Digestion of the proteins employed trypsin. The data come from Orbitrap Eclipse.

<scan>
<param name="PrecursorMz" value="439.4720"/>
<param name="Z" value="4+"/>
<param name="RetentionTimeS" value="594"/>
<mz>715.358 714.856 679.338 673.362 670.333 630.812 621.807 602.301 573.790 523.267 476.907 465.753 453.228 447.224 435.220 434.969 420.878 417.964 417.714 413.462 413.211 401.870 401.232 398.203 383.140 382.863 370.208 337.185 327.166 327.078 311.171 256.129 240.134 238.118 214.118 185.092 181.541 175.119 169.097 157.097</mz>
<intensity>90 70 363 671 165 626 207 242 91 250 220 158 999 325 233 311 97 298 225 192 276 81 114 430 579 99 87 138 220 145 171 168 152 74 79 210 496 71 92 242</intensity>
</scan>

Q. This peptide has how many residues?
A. Length: 18 residues.

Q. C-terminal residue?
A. That is arginine (R).

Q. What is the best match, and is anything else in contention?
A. SPAAAPGGTDEKPSGKER (prob. 99%)

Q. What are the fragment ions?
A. y(1) (175.12), y(6) (673.36), y(6)(2+) (337.19), y(7)(2+) (401.23), y(8)(2+) (465.75), y(9)(2+) (523.27), y(10)(2+) (573.79), y(10)(3+) (382.86), y(11)(2+) (602.30), y(11)(3+) (401.87), y(12)(2+) (630.81), y(12)(3+) (420.88), y(13)(2+) (679.34), y(13)(3+) (453.23), y(14)(2+) (714.86), y(14)(3+) (476.91), y(17)(4+) (417.71), b(2) (185.09), b(3) (256.13), b(4) (327.17), b(5) (398.20), y(12)-H2O(2+) (621.81), y(13)-H2O(2+) (670.33), b(3)-H2O (238.12), a(2) (157.10), a(5) (370.21), prec-H2O(4+) (434.97), prec-NH3(4+) (435.22), internal PA (169.10), internal AAA (214.12), internal PAA (240.13), internal PAAA (311.17), y(17)(4+) M+1 (417.96), y(14)(2+) M+1 (715.36)